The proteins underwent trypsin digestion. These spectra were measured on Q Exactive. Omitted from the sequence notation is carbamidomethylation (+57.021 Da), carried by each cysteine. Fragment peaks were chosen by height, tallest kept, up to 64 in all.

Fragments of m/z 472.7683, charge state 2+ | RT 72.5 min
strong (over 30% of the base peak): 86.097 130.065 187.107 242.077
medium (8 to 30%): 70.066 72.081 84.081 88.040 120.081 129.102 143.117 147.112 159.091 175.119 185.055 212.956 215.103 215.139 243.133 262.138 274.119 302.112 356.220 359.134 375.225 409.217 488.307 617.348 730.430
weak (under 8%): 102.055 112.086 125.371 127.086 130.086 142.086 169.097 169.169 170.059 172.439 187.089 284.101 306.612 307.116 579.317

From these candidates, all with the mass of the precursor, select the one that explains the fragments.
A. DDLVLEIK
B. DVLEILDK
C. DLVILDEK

The peptide is DVLEILDK (B).

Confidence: almost certain
Explained peaks: {"Imm-V": 72.081, "Imm-K-NH3": 84.081, "Imm-L/I": 86.097, "a1": 88.040, "Imm-E": 102.055, "y1-H2O": 129.102, "y1-NH3": 130.086, "y1": 147.112, "a2": 187.107, "b2": 215.103, "LE-CO internal": 215.139, "LE internal": 243.133, "y2": 262.138, "LEI internal": 356.220, "y3": 375.225, "y4": 488.307, "y5": 617.348, "y6": 730.430}